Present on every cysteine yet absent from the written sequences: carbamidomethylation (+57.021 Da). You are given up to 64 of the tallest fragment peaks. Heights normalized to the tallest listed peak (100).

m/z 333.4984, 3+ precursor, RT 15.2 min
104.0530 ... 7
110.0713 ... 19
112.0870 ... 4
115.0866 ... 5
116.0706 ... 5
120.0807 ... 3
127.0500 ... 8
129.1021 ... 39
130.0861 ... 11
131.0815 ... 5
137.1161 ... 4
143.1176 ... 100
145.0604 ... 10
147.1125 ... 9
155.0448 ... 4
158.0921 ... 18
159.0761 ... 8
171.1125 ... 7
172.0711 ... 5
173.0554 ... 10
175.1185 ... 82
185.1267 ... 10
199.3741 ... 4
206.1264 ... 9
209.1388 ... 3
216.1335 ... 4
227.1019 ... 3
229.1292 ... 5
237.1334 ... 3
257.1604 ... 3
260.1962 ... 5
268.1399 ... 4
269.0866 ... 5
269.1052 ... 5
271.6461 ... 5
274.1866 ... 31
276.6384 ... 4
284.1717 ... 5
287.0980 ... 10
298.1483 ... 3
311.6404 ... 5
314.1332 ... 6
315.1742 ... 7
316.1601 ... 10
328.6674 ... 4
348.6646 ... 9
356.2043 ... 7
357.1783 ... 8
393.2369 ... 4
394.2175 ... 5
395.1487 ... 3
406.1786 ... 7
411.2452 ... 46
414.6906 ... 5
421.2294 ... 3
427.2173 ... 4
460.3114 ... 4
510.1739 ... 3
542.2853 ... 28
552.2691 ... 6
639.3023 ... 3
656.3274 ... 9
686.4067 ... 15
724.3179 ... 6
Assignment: GIDGNMHVR
Reliability: 99%
Modifications: none; Calculated monoisotopic mass: 997.4763 Da; Share of listed intensity explained: 67%; Neutral mass: 997.473 Da
Ion assignments: 104.0530: M immonium, 110.0713: H immonium, 112.0870: R-NH3 immonium, 143.1176: a2, 145.0604: DG-CO internal, 158.0921: y1-NH3, 171.1125: b2, 172.0711: GN internal, 173.0554: DG internal, 175.1185: y1, 206.1264: y3 2+, 209.1388: HV-CO internal, 237.1334: HV internal, 257.1604: y2-NH3, 269.1052: MH internal, 271.6461: y4 2+, 274.1866: y2, 287.0980: DGN internal, 328.6674: y5 2+, 348.6646: y6-NH3 2+, 357.1783: y6 2+, 393.2369: y3-H2O, 394.2175: y3-NH3, 406.1786: y7-NH3 2+, 411.2452: y3, 414.6906: y7 2+, 542.2853: y4, 639.3023: y5-NH3, 656.3274: y5

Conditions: Source species: Homo sapiens. Experimental condition: strain: HEK293; material: cells; extract: total proteome; method: SILAC labelling; fraction: 03. Proteins were cut into peptides with trypsin. Peptide fragmentation: HCD.